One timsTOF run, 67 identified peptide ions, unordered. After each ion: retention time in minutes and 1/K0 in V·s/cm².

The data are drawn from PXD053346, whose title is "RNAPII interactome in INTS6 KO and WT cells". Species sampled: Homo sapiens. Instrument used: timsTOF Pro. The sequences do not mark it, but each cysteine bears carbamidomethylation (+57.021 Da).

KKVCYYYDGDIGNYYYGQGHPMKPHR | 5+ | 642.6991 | 17.9 min | 0.884
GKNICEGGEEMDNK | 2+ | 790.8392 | 8.3 min | 0.967
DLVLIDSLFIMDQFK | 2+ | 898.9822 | 43.0 min | 1.175
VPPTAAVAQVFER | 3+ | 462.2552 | 30.3 min | 0.779
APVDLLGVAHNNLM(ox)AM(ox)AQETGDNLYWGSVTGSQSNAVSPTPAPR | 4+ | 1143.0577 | 38.6 min | 1.240
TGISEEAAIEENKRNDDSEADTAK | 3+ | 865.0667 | 13.5 min | 1.009
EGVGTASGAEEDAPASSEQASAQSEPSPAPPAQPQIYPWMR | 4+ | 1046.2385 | 32.0 min | 1.097
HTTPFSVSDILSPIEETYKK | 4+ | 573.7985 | 34.9 min | 0.834
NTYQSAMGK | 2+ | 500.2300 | 9.0 min | 0.800
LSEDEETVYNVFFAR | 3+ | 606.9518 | 38.8 min | 0.854
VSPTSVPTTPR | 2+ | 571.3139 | 13.8 min | 0.862
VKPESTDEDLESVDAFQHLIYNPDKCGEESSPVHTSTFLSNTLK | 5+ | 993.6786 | 33.8 min | 1.095
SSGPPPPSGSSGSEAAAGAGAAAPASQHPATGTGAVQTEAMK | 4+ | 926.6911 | 15.9 min | 0.967
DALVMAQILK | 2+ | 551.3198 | 34.1 min | 0.876
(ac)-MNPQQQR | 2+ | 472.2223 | 11.0 min | 0.795
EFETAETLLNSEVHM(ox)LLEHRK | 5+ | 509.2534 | 38.8 min | 0.760
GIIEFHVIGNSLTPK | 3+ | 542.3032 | 30.5 min | 0.803
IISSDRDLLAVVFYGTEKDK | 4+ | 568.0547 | 35.7 min | 0.872
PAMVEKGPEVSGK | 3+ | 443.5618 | 10.4 min | 0.769
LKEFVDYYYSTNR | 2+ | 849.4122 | 23.5 min | 1.061
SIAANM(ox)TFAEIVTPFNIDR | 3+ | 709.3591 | 41.2 min | 0.931
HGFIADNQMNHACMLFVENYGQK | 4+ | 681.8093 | 29.1 min | 0.910
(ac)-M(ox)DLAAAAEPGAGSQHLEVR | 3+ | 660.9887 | 24.0 min | 0.928
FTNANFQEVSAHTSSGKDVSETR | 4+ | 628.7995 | 15.8 min | 0.884
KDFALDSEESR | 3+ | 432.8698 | 13.3 min | 0.733
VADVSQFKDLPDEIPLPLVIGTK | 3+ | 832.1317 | 42.4 min | 0.935
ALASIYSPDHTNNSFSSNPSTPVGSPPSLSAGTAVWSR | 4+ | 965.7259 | 32.0 min | 1.068
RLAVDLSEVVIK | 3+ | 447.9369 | 29.3 min | 0.766
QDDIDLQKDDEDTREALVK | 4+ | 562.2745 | 18.3 min | 0.825
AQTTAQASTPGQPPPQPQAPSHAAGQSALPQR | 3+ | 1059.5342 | 14.9 min | 1.051
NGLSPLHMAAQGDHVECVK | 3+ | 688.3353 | 18.8 min | 0.935
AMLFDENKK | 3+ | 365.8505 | 14.8 min | 0.687
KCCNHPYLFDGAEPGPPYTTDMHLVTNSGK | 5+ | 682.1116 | 26.4 min | 0.956
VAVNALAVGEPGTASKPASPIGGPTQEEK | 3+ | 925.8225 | 23.2 min | 1.000
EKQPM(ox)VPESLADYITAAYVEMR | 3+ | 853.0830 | 42.5 min | 0.927
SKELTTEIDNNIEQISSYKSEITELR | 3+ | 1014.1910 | 34.2 min | 1.027
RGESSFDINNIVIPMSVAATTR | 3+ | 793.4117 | 37.0 min | 0.927
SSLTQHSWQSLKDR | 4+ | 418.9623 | 14.8 min | 0.748
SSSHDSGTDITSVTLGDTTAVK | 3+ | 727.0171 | 21.4 min | 0.847
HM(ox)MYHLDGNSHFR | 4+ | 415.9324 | 12.6 min | 0.747
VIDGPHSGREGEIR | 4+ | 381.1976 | 8.6 min | 0.757
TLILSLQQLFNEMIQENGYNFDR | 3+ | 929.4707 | 42.9 min | 1.054
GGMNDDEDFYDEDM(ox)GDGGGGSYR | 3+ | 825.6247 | 20.6 min | 0.935
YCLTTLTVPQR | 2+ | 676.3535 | 26.0 min | 0.943
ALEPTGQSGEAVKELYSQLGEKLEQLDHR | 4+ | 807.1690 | 39.0 min | 0.979
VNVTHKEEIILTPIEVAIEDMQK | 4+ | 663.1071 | 41.5 min | 0.918
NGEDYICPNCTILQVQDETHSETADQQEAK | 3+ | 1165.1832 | 27.2 min | 1.052
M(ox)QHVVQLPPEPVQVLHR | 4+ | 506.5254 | 23.5 min | 0.817
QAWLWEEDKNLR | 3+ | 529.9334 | 26.7 min | 0.821
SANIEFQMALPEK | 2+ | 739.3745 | 29.7 min | 0.965
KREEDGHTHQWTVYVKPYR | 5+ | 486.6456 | 14.4 min | 0.782
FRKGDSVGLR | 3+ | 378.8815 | 8.2 min | 0.728
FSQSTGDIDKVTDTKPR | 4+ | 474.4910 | 13.8 min | 0.775
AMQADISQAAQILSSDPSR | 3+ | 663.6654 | 32.0 min | 0.929
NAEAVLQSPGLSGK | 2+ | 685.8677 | 19.8 min | 0.930
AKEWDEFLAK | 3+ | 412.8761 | 24.0 min | 0.746
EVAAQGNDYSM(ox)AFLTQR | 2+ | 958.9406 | 24.2 min | 1.089
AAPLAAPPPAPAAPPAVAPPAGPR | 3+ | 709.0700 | 27.0 min | 1.039
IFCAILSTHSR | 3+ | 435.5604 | 21.5 min | 0.749
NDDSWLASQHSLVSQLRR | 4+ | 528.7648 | 25.9 min | 0.805
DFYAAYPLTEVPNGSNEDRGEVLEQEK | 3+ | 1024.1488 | 30.4 min | 1.022
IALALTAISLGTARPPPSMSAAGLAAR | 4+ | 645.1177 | 37.7 min | 0.943
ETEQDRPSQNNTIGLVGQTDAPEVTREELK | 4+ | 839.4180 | 22.9 min | 0.966
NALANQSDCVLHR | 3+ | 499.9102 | 14.3 min | 0.790
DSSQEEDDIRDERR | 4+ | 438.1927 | 8.8 min | 0.706
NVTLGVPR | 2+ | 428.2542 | 18.1 min | 0.766
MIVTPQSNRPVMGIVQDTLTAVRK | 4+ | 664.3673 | 33.0 min | 0.921